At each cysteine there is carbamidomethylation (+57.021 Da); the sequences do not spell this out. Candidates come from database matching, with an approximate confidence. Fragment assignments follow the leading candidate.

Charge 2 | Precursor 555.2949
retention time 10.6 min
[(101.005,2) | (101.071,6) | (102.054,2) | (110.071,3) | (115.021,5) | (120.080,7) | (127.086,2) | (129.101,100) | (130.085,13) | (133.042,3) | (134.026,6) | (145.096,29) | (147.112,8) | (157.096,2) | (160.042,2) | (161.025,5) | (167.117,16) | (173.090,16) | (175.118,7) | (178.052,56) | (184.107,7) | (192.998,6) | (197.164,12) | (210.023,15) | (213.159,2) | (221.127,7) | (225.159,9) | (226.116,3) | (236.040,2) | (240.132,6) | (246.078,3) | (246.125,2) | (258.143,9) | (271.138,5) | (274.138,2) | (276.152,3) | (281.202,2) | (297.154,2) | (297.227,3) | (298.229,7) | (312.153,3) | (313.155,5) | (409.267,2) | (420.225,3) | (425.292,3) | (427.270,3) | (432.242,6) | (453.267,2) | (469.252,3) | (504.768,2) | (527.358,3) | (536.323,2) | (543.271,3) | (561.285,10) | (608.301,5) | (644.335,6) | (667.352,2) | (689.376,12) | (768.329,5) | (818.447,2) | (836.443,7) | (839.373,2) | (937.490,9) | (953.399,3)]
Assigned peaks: 147.112 [y1], 276.152 [y2], 432.242 [y4], 561.285 [y5], 689.376 [y6], 836.443 [y7], 937.490 [y8], 469.252 [y8++], 504.768 [y9++], 173.090 [b2], 274.138 [b3], 129.101 [y1-H2O], 130.085 [y1-NH3], 258.143 [y2-H2O], 543.271 [y5-H2O], 145.096 [a2], 102.054 [imm(E)], 120.080 [imm(F)]
Hits:
  TATFKEGVEK [very high]
Error: -1.1 ppm
Bonds covered: 8 of 9
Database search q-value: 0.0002
Protein: Transcriptional accessory protein (SCO6743, Q9X7P9)
Position in protein: 637-646
Neutral mass: 1108.575 Da

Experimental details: This sample is of Streptomyces coelicolor A3(2) origin. The enzyme used for digestion was trypsin. Measured on Q Exactive (HCD).